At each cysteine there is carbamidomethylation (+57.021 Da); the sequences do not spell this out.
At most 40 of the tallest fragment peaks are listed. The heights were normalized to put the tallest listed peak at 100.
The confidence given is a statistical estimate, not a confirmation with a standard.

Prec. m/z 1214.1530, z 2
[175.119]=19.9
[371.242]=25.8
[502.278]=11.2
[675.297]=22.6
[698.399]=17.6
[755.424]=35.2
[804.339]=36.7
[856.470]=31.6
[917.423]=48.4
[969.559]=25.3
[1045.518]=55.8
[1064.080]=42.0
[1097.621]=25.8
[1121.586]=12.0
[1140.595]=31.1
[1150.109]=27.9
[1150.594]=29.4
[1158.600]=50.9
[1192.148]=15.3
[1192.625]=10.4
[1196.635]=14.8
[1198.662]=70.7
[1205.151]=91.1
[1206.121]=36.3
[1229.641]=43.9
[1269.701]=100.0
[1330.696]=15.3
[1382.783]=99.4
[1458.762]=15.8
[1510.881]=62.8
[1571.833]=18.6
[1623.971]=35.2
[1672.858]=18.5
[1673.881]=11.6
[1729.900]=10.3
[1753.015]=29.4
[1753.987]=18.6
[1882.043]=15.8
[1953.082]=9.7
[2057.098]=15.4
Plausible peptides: {"KGDSSAEELKLATQLTGPVMPVR": "99%"}
Mods: none | Error: +3.1 ppm | Matched intensity: 88% | Bonds covered: 19 of 22 | Precursor neutral mass: 2426.291 Da | Residues whose order the peaks leave open: P18-V19, P21-V22
Interpreted peaks: 175.119 is y1 | 371.242 is y3 | 502.278 is y4 | 675.297 is b7 | 698.399 is y6 | 755.424 is y7 | 804.339 is b8 | 856.470 is y8 | 917.423 is b9 | 969.559 is y9 | 1045.518 is b10 | 1064.080 is y20++ | 1097.621 is y10 | 1121.586 is y21++ | 1140.595 is b11-H2O | 1150.109 is y22++ | 1158.600 is b11 | 1198.662 is y11 | 1205.151 is prec-H2O++ | 1229.641 is b12 | 1269.701 is y12 | 1330.696 is b13 | 1382.783 is y13 | 1458.762 is b14 | 1510.881 is y14 | 1571.833 is b15 | 1623.971 is y15 | 1672.858 is b16 | 1729.900 is b17 | 1753.015 is y16 | 1882.043 is y17 | 1953.082 is y18

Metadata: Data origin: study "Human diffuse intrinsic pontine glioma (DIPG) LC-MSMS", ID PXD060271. Organism: Homo sapiens. Proteolysis: trypsin. Acquisition: HCD on Q Exactive HF.